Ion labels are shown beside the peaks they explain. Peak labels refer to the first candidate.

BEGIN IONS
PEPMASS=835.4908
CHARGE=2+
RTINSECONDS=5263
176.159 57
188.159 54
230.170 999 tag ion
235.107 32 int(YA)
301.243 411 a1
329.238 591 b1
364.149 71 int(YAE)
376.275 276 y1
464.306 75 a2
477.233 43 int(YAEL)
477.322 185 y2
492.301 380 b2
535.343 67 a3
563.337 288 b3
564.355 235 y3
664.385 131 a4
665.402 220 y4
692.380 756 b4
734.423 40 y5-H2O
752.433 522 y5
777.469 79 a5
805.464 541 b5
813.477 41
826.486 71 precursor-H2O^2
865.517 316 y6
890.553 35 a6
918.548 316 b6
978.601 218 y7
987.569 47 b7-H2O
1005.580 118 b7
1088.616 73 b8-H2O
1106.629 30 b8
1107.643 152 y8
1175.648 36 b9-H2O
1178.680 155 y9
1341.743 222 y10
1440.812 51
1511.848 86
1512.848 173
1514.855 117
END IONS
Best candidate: [TMT6plex]-VYAELLSTSTK[TMT6plex]
Estimated confidence: very strong
Calculated monoisotopic mass: 1668.9704 Da | Mass error: -2.0 ppm | Backbone bonds with an ion: 10 of 10 | Protein: Short stop, isoform H (shot, A1Z9J3) | Location: 672-682 | Measured neutral mass: 1668.967 Da | Residues the ladder does not order: none

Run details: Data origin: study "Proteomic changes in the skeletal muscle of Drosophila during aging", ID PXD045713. Organism of origin: Drosophila melanogaster. The digesting enzyme was trypsin. Instrument: Orbitrap Fusion (fragmentation by HCD).